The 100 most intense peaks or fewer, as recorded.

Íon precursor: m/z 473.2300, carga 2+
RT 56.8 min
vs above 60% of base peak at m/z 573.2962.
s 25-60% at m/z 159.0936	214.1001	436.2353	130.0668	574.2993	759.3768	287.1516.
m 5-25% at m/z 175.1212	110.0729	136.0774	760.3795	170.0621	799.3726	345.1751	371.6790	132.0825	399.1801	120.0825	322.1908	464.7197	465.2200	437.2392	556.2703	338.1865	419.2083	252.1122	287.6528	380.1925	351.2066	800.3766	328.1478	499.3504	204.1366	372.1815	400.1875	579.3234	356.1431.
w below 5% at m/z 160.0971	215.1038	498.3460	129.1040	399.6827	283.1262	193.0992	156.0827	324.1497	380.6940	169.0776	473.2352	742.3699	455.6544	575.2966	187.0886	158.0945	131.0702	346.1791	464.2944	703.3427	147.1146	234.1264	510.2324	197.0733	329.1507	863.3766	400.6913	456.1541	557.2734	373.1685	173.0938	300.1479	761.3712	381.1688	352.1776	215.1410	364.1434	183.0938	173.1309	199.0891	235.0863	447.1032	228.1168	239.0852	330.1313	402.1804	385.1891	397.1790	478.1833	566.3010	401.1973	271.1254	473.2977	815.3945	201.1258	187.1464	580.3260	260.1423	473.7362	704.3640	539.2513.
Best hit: WWHNFR (secure)
Calculated mass: 944.4406 Da; Matched intensity: 60%; Protein's organism: Homo sapiens; Observed mass: 944.445 Da; Residues whose order the peaks leave open: none
Marked peaks: y1 = 175.12; y2 = 322.19; y3 = 436.24; y4 = 573.30; y4²⁺ = 287.15; y5 = 759.38; y5²⁺ = 380.19; b2 = 373.17; b3 = 510.23; y1-NH3 = 158.09; y3-NH3 = 419.21; y4-NH3 = 556.27; y5-NH3²⁺ = 371.68; a2 = 345.18; prec-NH3²⁺ = 464.72; prec²⁺ = 473.24; internal-HN = 252.11; internal-WH = 324.15; internal-HNF = 399.18; H immonium = 110.07; F immonium = 120.08; W immonium = 159.09; W immonium+i = 160.10; y4²⁺+i = 287.65; a2+i = 346.18; y5-NH3²⁺+i = 372.18; y5²⁺+i = 380.69; internal-HNF+i = 400.19; y3+i = 437.24; prec-NH3²⁺+i = 465.22; prec²⁺+i = 473.74; y4-NH3+i = 557.27; y4+i = 574.30; y5+i = 760.38

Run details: The sample originates from Homo sapiens. For these spectra the fragmentation method was HCD.